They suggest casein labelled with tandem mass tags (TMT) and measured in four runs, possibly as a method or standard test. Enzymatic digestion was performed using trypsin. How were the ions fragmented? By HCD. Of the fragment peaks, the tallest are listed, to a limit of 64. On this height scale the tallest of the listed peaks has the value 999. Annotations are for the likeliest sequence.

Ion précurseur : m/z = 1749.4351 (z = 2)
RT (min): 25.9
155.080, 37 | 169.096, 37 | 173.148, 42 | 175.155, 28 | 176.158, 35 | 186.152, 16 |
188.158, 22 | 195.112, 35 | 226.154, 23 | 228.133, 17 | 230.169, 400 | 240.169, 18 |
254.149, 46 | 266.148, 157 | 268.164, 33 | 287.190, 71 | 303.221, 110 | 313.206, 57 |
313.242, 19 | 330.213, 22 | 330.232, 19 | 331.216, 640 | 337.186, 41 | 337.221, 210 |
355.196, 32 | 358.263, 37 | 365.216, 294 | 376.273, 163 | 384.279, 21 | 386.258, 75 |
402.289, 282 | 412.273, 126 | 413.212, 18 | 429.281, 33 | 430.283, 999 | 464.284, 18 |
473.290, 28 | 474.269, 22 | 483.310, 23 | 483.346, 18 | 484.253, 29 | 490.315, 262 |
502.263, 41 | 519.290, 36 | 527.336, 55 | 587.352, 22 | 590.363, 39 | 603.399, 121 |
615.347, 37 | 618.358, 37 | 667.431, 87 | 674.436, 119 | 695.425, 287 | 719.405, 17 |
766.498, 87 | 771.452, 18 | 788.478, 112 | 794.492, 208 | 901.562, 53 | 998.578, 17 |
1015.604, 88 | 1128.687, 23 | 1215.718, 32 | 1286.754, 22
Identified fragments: 155.08 int PG; 169.10 int PA; 195.11 int PP; 228.13 int IN; 230.17 whole tag; 254.15 int VPG; 266.15 int PPA; 268.16 int PAV; 303.22 a(1); 331.22 b(1); 355.20 int PGVT; 358.26 y(1)-H2O; 365.22 int VPPA; 376.27 y(1); 402.29 a(2); 412.27 b(2)-H2O; 413.21 int NLNA; 430.28 b(2); 473.29 y(2)-NH3; 490.32 y(2); 502.26 int PGVTF; 519.29 int PPAVPG; 527.34 b(3); 603.40 y(3); 615.35 int PGVTFL; 667.43 a(5); 674.44 y(4); 695.43 b(5); 766.50 a(6); 771.45 y(5)-NH3; 788.48 y(5); 794.49 b(6); 901.56 y(6); 998.58 y(7)-NH3; 1015.60 y(7); 1128.69 y(8); 1215.72 y(9); 1286.75 y(10)
Match: (tmt)-TVPPAVPGVTFLSGGQSEEEASINLNAINK(tmt) (very strong, 99%)
Molecular formula: C149[13C]8H255N37[15N]2O50
Matched intensity: 84%
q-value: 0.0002
Precursor neutral mass: 3496.856 Da
Residues whose order the peaks leave open: P4-A5, P7-E20